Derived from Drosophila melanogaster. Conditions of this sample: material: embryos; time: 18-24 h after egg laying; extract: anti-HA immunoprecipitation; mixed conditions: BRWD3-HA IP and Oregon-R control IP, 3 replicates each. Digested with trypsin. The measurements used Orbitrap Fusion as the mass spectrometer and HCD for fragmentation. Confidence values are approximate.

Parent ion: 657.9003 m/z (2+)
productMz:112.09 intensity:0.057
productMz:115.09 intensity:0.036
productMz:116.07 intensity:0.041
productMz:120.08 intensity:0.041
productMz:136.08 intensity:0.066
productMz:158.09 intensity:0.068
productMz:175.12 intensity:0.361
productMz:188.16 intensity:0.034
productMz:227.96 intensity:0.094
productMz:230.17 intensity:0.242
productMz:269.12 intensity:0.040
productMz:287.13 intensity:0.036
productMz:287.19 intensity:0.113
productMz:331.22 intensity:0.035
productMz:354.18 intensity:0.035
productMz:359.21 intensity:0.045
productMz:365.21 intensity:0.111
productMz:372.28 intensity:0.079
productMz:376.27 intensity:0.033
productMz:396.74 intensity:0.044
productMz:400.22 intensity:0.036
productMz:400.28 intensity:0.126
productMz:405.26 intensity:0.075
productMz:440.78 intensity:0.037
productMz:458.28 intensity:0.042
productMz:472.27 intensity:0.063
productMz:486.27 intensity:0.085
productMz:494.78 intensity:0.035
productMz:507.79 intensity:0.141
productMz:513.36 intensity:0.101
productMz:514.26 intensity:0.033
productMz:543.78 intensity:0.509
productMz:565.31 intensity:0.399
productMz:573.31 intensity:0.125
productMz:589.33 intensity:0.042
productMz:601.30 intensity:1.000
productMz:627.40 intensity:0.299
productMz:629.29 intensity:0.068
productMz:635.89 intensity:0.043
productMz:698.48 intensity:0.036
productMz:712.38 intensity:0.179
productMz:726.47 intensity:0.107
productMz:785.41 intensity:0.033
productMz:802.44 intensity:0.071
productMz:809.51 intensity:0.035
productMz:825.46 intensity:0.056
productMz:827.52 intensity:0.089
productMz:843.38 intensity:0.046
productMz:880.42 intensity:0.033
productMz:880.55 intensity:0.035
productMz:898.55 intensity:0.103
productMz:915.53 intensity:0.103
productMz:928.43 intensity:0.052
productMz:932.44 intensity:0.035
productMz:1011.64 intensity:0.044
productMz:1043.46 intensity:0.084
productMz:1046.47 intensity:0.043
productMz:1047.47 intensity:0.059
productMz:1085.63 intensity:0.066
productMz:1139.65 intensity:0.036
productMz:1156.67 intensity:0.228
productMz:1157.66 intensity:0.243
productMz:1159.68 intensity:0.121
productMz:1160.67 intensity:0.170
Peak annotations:
ion	m/z
y1	175.12
b4	627.40
whole tag	230.17
b2	400.28
b1	287.19
b5	726.47
y8	915.53
b7	898.55
b3	513.36
b6	827.52
a2	372.28
y7	802.44
y1-NH3	158.09
immonium R-NH3	112.09
b8	1011.64
y5	589.33
y2-NH3	287.13
y3-NH3	400.22
a5	698.48
b6-H2O	809.51
b7-H2O	880.55
y7-NH3	785.41
Candidates:
1) [TMT6plex]-GILNVTALER - 0.99
Modified residues: a TMT 6/10/11-plex tag on the N-terminus | Molecular formula: C55[13C]4H104N15[15N]O17 | Calculated monoisotopic mass: 1313.7870 Da | Error: -0.7 ppm | Backbone bonds with an ion: 9 of 9 | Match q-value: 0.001 | From protein: Heat shock 70 kDa protein cognate 4 (Hsc70-4, P11147) | Residues: 484-493 | Organism: Drosophila melanogaster | Neutral mass: 1313.786 Da